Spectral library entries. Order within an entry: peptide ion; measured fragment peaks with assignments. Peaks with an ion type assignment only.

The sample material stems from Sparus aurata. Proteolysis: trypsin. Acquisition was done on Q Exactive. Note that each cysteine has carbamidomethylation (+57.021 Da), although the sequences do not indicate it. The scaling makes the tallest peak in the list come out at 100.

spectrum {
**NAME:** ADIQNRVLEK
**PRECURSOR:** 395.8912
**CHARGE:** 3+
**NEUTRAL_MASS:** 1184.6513
#m/z (Th) | abundance | Ion
84.045 | 14 | E-H2O immonium
84.081 | 53 | K-NH3 immonium
86.097 | 100 | L/I immonium
88.040 | 6 | D immonium
101.071 | 14 | Q immonium
102.055 | 11 | E immonium
129.102 | 50 | y1-H2O
130.086 | 35 | y1-NH3
147.113 | 49 | y1
159.076 | 22 | a2
187.071 | 15 | b2
258.144 | 24 | y2-H2O
276.155 | 8 | y2
379.729 | 5 | y6++
434.753 | 7 | y7-H2O++
435.245 | 12 | y7-NH3++
443.758 | 18 | y7++
500.300 | 29 | y8++
512.293 | 5 | int IQNR
557.814 | 12 | y9++
758.456 | 13 | y6
869.485 | 9 | y7-NH3
886.509 | 14 | y7
}
Confidence: 99%